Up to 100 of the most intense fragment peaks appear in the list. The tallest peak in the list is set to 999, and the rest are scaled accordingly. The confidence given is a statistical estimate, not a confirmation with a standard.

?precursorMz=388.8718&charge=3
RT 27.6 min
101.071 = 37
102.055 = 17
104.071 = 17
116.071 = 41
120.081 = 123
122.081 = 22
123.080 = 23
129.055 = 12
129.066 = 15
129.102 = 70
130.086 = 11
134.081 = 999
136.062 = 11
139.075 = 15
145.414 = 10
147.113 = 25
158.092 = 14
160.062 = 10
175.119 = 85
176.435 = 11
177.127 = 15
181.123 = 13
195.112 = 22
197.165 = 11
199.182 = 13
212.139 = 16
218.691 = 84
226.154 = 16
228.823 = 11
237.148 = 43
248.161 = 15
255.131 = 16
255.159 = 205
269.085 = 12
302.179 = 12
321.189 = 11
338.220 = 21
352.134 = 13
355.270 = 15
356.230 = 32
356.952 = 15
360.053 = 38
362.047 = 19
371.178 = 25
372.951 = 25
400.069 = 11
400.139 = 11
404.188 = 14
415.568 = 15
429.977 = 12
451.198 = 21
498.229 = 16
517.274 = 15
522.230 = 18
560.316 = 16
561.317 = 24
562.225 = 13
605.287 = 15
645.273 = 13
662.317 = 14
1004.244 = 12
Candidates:
1. KVQFGNENTK	0.90
Elemental formula: C50H81N15O17
Precursor error: +0.1 ppm
Intensity explained: 18%
Cleavages seen: 5 of 9
Protein: RNA-binding protein 26 (RBM26, Q5T8P6)
Location: 524-533
Assignments: {"imm. Q": 101.071, "imm. E": 102.055, "y2-NH3^2+": 116.071, "imm. F": 120.081, "y1-H2O": 129.102, "y1-NH3": 130.086, "y1": 147.113, "y2": 248.161, "b3-H2O": 338.220, "b3": 356.230, "b5": 560.316, "y5": 605.287, "y6-NH3": 645.273, "y6": 662.317}

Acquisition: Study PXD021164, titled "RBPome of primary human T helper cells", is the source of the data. Sample: Homo sapiens. The study maps RNA-binding proteins (the RBPome) of primary T helper cells by UV crosslinking followed by oligo-dT RNA interactome capture and orthogonal organic phase separation. This human RNA interactome capture subset compares UV-crosslinked with non-crosslinked CD4+ T cell blasts cultured under TH0 conditions from separate donors, plus one induced regulatory T cell sample. Sample conditions: material: induced regulatory CD4+ T cells; treatment: UV crosslinking; extract: oligo-dT RNA interactome capture eluate, RNase treated. The peptides come from proteins digested with trypsin. Instrument: Q Exactive HF (fragmentation by HCD).